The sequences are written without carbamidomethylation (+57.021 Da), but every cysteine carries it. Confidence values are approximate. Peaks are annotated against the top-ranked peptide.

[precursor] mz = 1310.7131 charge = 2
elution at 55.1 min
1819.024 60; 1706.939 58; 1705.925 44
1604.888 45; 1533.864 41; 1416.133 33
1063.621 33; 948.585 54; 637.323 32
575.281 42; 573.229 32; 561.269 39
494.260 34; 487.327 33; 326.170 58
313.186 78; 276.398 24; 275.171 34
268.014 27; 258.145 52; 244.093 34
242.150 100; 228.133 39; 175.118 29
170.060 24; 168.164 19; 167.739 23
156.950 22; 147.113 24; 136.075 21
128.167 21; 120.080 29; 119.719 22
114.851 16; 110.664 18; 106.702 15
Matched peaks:
- F immonium, 120.080
- Y immonium, 136.075
- y1, 147.113
- int QV, 228.133
- b2, 242.150
- int DQ, 244.093
- y2-NH3, 258.145
- y2, 275.171
- b3, 313.186
- y4, 487.327
- b5, 575.281
- y8, 948.585
- y9, 1063.621
- y13, 1533.864
- y14, 1604.888
- y15, 1705.925
- y15 M+1, 1706.939
- y16, 1819.024
Peptide: LQAFDQVITAEDLIDGKYLLVQK
Reliability: 99%
Competing matches: none found
Modified residues: none | Calculated mass: 2619.4160 Da | Precursor mass error: -1.6 ppm | Intensity explained: 63% | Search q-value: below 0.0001 | Taxon: Prevotella intermedia | Observed mass: 2619.412 Da | Order not fixed by the main ion series: L1-Q2, F4-D5, Q6-V7, E11-I14, G16-L19, L20-V21

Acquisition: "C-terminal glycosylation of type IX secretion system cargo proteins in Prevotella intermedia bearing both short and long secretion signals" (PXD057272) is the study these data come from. The biological material was derived from Prevotella intermedia ATCC 25611 = DSM 20706. Experimental condition: strain: ATCC 25611; medium: brain-heart infusion and tryptic soy broth with hemin, vitamin K and cysteine; time: 24 h growth. Digested with trypsin. The experiment used Orbitrap Fusion Lumos as its mass spectrometer.